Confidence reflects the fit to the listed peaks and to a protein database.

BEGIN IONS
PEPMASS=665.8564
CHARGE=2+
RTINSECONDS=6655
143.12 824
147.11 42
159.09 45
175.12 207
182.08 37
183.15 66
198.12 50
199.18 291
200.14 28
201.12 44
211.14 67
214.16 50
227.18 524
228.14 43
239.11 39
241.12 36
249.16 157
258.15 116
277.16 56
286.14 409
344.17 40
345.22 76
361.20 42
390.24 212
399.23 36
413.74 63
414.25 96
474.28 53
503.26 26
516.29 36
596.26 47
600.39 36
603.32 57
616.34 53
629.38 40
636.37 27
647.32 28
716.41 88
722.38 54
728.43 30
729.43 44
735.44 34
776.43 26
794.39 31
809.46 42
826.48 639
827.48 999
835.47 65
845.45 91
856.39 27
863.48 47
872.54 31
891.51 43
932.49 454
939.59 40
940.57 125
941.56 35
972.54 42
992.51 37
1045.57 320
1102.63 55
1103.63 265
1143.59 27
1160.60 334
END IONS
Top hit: (cam)-IDISELEIWR
Chance of being right: 80%
Lower-ranked matches: nothing close
Ion assignments:
| m/z | ion |
|---|---|
| 143.12 | a(1) |
| 932.49 | y(7) |
| 286.14 | b(2) |
| 1160.60 | y(9) |
| 1045.57 | y(8) |
| 175.12 | y(1) |
| 258.15 | a(2) |
| 845.45 | y(6) |
| 716.41 | y(5) |
| 603.32 | y(4) |
| 474.28 | y(3) |
| 159.09 | immonium W |
| 361.20 | y(2) |
| 344.17 | y(2)-NH3 |
| 399.23 | b(3) |

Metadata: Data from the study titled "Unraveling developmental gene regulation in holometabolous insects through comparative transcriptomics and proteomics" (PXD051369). Species sampled: Bombyx mori. Sample details: material: whole animal; time: pupa, day 3 post-pupation; stage: pupa. Proteins were proteolysed with trypsin. The mass spectrometer used was Orbitrap Exploris 480, with HCD as the fragmentation method.